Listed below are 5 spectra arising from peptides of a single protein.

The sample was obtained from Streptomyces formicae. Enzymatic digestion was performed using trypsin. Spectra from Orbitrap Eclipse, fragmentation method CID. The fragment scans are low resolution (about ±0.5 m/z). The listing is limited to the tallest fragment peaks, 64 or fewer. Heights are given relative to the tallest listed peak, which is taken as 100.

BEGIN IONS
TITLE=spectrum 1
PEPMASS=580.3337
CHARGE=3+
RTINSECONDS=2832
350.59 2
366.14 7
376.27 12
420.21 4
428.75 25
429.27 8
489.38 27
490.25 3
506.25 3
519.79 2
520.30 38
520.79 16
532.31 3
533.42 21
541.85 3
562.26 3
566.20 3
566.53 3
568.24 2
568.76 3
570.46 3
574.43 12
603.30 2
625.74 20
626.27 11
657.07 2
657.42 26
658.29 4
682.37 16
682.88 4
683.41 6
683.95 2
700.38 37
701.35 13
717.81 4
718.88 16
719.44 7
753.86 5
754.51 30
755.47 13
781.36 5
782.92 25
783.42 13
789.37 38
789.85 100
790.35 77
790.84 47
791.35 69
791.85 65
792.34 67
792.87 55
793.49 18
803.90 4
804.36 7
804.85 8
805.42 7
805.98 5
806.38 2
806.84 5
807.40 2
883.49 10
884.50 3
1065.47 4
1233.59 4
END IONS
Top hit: [TMTpro]-ALPAPERPASAAAGR 99%
Fragment matches: [(376.27, "b1+"), (428.75, "y9++"), (489.38, "b2+"), (490.25, "b2+ 13C"), (520.30, "b7++"), (532.31, "y6+"), (541.85, "y11++"), (574.43, "precursor-H2O+++"), (603.30, "y7+"), (625.74, "y13++"), (657.42, "b4+"), (658.29, "b4+ 13C"), (682.37, "y14++"), (700.38, "y8+"), (701.35, "y8+ 13C"), (718.88, "b12++"), (754.51, "b5+ or b13++"), (782.92, "b14++"), (883.49, "b6+"), (884.50, "b6+ 13C")]

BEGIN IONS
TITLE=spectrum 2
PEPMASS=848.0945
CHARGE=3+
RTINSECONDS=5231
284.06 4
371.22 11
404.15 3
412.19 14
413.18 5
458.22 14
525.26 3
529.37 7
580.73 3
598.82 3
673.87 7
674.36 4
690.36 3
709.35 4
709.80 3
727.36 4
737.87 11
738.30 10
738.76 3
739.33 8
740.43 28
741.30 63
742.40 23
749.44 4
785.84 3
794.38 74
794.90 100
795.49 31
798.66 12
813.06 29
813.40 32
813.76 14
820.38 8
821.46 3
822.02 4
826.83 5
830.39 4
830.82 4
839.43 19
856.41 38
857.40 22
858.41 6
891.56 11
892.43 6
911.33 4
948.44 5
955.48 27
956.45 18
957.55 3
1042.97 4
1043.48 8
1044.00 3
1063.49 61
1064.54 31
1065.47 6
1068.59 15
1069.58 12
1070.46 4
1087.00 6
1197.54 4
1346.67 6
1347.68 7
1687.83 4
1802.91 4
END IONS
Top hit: [TMTpro]-VTEDAAGDPWQLVDPDASPVR 99%
Fragment matches: [(371.22, "y3+"), (404.15, "b1+"), (458.22, "y4+"), (529.37, "y5+"), (598.82, "y11++"), (673.87, "b10++"), (737.87, "b11++"), (740.43, "y13++"), (741.30, "y7+"), (742.40, "y7+ 13C"), (749.44, "b4+"), (794.90, "b12++"), (820.38, "b5+"), (821.46, "b5+ 13C"), (839.43, "y8-NH3+"), (856.41, "y8+"), (857.40, "y8+ 13C"), (891.56, "b6+"), (948.44, "b7+"), (955.48, "y9+"), (956.45, "y9+ 13C"), (1043.48, "b17++"), (1063.49, "b8+"), (1064.54, "b8+ 13C"), (1068.59, "y10+"), (1069.58, "y10+ 13C"), (1087.00, "b18++"), (1346.67, "b10+")]

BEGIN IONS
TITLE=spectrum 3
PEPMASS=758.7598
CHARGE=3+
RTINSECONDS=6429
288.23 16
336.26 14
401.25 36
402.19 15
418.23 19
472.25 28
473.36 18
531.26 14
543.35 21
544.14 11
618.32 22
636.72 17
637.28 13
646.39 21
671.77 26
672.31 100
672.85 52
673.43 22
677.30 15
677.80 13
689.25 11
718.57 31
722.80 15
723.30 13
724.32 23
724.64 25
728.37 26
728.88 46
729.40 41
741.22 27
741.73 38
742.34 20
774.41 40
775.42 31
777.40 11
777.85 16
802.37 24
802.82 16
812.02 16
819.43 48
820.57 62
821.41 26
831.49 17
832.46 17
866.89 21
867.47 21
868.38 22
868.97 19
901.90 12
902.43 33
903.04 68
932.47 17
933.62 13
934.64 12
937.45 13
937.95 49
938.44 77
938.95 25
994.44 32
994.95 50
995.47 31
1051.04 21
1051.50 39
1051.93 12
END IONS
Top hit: [TMTpro]-VEIQGPLDDALFEAALLR 99%
Fragment matches: [(288.23, "y2+"), (401.25, "y3+"), (472.25, "y4+"), (543.35, "y5+"), (618.32, "a3+"), (646.39, "b3+"), (671.77, "b10++"), (672.31, "y6+"), (722.80, "y13++"), (728.88, "b11++"), (774.41, "b4+"), (802.37, "y7-NH3+ or b12++"), (819.43, "y7+"), (831.49, "b5+"), (866.89, "b13++"), (902.43, "b14++"), (932.47, "y8+"), (937.95, "b15++"), (994.44, "b16++"), (1051.04, "b17++")]

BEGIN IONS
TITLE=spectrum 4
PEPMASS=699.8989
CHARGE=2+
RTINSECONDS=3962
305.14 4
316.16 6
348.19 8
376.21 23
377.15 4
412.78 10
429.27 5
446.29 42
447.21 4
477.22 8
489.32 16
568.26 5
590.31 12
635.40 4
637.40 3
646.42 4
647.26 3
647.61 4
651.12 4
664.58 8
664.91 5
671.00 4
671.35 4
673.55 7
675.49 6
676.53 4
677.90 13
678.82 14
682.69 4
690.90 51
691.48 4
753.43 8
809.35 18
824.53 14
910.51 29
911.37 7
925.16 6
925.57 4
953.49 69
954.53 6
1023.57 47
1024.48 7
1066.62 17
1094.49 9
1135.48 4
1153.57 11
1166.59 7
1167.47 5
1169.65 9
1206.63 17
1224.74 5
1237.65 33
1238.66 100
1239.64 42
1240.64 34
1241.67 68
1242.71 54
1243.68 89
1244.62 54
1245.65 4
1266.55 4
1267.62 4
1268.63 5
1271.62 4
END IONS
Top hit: [TMTpro]-ALTYAELSAR 99%
Fragment matches: [(316.16, "y3-NH3+"), (348.19, "a1+"), (376.21, "b1+"), (377.15, "b1+ 13C"), (429.27, "y4-NH3+"), (446.29, "y4+"), (447.21, "y4+ 13C"), (489.32, "b2+"), (590.31, "b3+"), (646.42, "y6+"), (690.90, "precursor-H2O++"), (753.43, "b4+"), (809.35, "y7+"), (824.53, "b5+"), (910.51, "y8+"), (911.37, "y8+ 13C"), (925.57, "a6+"), (953.49, "b6+"), (954.53, "b6+ 13C"), (1023.57, "y9+"), (1024.48, "y9+ 13C"), (1066.62, "b7+"), (1153.57, "b8+"), (1206.63, "b9-H2O+"), (1224.74, "b9+")]

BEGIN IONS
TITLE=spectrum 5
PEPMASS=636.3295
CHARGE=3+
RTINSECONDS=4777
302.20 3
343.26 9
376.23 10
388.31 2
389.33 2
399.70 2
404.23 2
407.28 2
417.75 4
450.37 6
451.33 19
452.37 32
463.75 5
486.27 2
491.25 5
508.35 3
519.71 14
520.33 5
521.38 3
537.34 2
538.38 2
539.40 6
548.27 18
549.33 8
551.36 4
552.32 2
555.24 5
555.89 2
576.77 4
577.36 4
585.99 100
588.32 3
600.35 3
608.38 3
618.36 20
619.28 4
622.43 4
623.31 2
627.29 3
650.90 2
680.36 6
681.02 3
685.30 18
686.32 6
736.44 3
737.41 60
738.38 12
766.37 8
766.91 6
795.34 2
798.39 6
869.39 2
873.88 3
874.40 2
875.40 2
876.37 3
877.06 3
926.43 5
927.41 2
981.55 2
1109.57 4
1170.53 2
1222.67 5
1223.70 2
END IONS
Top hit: [TMTpro]-FVADPFGALHGDSGGR 99%
Fragment matches: [(343.26, "y7++"), (376.23, "y4+"), (452.37, "b1+"), (463.75, "y10++"), (491.25, "y5+"), (519.71, "b7++"), (548.27, "y6+"), (549.33, "y6+ 13C"), (551.36, "b2+"), (585.99, "y12++"), (622.43, "b3+"), (623.31, "b3+ 13C"), (680.36, "b10++"), (685.30, "y7+"), (686.32, "y7+ 13C"), (737.41, "b4+"), (738.38, "b4+ 13C"), (766.37, "b12++"), (798.39, "y8+"), (869.39, "y9+"), (926.43, "y10+"), (927.41, "y10+ 13C"), (981.55, "b6+"), (1109.57, "b8+"), (1170.53, "y12+"), (1222.67, "b9+"), (1223.70, "b9+ 13C")]

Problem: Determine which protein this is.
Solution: Siderophore biosynthesis non-ribosomal peptide synthetase modules (KY5_3423, A0A291Q9R1).